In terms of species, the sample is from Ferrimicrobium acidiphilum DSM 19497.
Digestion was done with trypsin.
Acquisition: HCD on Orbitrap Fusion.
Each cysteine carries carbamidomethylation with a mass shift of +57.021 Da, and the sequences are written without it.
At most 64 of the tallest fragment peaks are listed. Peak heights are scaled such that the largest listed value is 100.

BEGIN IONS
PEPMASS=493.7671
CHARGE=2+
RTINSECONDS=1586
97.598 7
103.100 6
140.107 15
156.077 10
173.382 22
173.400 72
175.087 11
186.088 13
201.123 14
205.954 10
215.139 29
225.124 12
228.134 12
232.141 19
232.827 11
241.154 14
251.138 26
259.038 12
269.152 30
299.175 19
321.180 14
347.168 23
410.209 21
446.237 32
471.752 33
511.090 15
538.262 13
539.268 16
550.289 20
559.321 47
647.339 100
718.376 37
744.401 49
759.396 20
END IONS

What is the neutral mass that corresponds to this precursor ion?
Neutral mass = 2 × (m/z − 1.00728) = 985.520 Da.

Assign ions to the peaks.
215.139 a2 | 225.124 b2-H2O | 232.141 y2 | 347.168 y3 | 410.209 b4-H2O | 446.237 y4 | 559.321 y5 | 744.401 y7

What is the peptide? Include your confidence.
ELGQLVDGR (prob. 0.99)